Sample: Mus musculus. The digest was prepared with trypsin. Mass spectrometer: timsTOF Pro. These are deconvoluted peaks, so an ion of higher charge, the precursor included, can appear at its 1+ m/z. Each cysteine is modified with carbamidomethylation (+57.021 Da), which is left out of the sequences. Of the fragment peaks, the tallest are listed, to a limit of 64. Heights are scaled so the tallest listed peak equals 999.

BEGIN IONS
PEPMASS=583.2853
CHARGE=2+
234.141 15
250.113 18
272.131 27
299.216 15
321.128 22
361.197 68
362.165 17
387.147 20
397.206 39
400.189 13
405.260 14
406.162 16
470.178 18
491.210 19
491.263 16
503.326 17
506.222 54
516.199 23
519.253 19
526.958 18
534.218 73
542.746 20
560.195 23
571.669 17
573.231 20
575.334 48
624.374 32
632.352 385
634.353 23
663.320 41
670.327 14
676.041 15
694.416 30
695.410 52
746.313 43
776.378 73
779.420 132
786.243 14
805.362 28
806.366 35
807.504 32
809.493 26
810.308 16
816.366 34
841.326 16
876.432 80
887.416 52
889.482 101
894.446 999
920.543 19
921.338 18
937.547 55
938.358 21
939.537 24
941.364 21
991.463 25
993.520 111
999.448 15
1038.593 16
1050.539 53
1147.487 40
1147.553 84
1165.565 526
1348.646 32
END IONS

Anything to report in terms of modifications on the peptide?
Yes, hydroxyisobutyrylation on K7.

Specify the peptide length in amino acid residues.
Its length is 9 residues.

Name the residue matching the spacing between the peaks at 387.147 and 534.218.
The gap equals 147.071 and corresponds to phenylalanine (F), which has a residue mass of 147.068.

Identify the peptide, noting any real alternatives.
DGVDFGK[hydroxyisobutyryl]WR
Chance of being right: 0.90

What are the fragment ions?
| m/z | ion |
|---|---|
| 361.197 | y2 |
| 575.334 | y3 |
| 632.352 | y4 |
| 779.420 | y5 |
| 894.446 | y6 |
| 993.520 | y7 |
| 1050.539 | y8 |
| 387.147 | b4 |
| 534.218 | b5 |
| 805.362 | b7 |
| 991.463 | b8 |
| 876.432 | y6-H2O |
| 516.199 | b5-H2O |
| 573.231 | b6-H2O |
| 506.222 | a5 |
| 1165.565 | precursor |

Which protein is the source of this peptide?
Fructose-bisphosphate aldolase B (Aldob, Q91Y97), residues 141 to 149.

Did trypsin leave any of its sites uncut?
Missed sites: 0.